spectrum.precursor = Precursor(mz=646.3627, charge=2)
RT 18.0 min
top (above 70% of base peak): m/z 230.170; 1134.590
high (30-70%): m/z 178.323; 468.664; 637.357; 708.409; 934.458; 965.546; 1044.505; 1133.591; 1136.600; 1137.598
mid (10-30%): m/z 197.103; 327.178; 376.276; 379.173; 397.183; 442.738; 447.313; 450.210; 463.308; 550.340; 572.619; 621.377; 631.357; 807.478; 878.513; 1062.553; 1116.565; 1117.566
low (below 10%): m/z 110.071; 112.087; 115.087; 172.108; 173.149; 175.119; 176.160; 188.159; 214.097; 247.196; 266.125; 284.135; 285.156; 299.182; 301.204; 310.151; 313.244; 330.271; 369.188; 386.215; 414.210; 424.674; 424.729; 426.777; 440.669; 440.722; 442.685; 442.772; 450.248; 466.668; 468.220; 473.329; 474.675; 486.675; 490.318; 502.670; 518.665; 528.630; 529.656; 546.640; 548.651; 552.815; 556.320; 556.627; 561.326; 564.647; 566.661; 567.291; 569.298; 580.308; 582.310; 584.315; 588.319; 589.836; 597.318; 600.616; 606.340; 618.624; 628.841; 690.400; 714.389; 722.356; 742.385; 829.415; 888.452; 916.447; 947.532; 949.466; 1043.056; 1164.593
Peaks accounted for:
376.276  y1 +K(tmt)
463.308  y2 +S
550.340  y3 +S
621.377  y4 +A
708.409  y5 +S
807.478  y6 +V
878.513  y7 +A
965.546  y8 +S
561.326  y9++ +R
589.836  y10++ +G
327.178  b3 +(ac)-AGR
414.210  b4 +S
584.315  b6 +AV
742.385  b8 +SA
829.415  b9 +S
916.447  b10 +S
690.400  y5-H2O
947.532  y8-H2O
552.815  y9-NH3++
310.151  b3-NH3
397.183  b4-NH3
468.220  b5-NH3
567.291  b6-NH3
450.210  b10-NH3++
299.182  a3
386.215  a4
556.320  a6
714.389  a8
888.452  a10
637.357  precursor-H2O++
112.087  imm R-NH3
230.170  tag ion
Putative peptide: (ac)-AGRSAVSASSK(tmt) - 0.99
Modifications: acetylation on the N-terminus and a TMT 6/10/11-plex tag on K11
Chemical formula: C50[13C]4H95N16[15N]O19
Explained intensity: 42%
Bond coverage: 10 of 10
Neutral mass: 1290.711 Da
Order taken from the database: none

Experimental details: Species: Mus musculus. Recorded for this sample: strain: C57BL/6J; material: quadriceps muscle; extract: TiO2 phosphopeptide enrichment (acetyl-lysine flow-through); sex: male; mixed groups: young, aged, aged + Corylin, pooled reference. Digest: trypsin. The instrument in this experiment was Orbitrap Fusion Lumos.